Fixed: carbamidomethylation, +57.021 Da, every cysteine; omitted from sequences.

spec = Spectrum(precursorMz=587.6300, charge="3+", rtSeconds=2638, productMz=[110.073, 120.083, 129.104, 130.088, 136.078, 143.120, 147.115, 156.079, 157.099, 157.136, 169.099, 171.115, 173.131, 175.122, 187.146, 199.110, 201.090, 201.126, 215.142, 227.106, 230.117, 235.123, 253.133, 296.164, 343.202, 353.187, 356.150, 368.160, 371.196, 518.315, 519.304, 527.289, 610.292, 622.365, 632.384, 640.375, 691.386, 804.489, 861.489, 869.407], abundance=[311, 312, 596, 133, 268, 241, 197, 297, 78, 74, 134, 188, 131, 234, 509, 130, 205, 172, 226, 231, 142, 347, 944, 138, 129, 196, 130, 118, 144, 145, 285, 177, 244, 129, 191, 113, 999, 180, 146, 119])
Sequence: TLQPSLPEEGVELDPH
Match confidence: very likely, 90%
Runners-up: none found
Explained intensity: 38%
From protein: Dedicator of cytokinesis protein 8 (DOCK8, Q8NF50)
Location: 102-117
Residues whose order the peaks leave open: T1-L2, P4-S5, P7-V11, E12-L13
Assigned peaks:
253.133: y(2)
187.146: a(2)
235.123: y(2)-H2O
110.073: H immonium
156.079: y(1)
610.292: y(5)
215.142: b(2)
527.289: b(5)
356.150: internal PEE
343.202: b(3)
622.365: b(6)-H2O
368.160: y(3)
640.375: b(6)

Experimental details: The sample was sourced from Homo sapiens. The spectra were recorded with HCD fragmentation.